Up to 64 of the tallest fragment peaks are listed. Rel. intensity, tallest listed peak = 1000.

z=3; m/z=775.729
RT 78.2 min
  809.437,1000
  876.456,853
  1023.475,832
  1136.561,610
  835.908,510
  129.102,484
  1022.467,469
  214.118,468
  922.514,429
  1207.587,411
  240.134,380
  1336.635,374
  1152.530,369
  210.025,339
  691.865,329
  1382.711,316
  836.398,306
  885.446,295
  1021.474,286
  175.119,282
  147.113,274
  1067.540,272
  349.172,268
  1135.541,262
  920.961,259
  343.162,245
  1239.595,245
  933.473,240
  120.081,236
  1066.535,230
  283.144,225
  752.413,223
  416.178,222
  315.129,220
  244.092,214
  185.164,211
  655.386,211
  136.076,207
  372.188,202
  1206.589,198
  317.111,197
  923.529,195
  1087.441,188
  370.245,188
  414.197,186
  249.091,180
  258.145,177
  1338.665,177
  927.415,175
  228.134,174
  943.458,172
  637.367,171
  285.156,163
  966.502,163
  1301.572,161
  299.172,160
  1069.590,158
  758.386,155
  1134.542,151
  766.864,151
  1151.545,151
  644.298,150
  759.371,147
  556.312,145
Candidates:
1. EKNLAVGC(cam)APDTFLGGAHQLAR 99%
Modified residues: carbamidomethylation on C8 | Chemical formula: C100H161N31O31S | Monoisotopic mass: 2324.1695 Da | Matched intensity: 38% | Precursor neutral mass: 2324.165 Da | Stretches of unproven order: E1-K2, G7-A9, P10-T12, G16-A21
Annotation: 120.081 = immonium F | 175.119 = y(1)+ | 228.134 = AVG internal | 240.134 = b(2)-H2O+ | 258.145 = b(2)+ | 299.172 = NLA internal | 372.188 = b(3)+ | 556.312 = b(5)+ | 637.367 = b(6)-H2O+ | 655.386 = b(6)+ | 691.865 = y(13)++ | 752.413 = y(7)+ | 809.437 = y(8)+ | 835.908 = y(16)++ | 885.446 = y(17)++ | 920.961 = y(18)++ | 922.514 = y(9)+ | 943.458 = b(9)+ | 1023.475 = b(10)-NH3+ | 1067.540 = b(21)-NH3++ | 1069.590 = y(10)+ | 1382.711 = y(13)+

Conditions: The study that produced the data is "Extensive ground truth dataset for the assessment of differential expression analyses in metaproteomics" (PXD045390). Enzyme: trypsin. Tandem mass spectra were obtained on Orbitrap Exploris 480 by means of HCD fragmentation.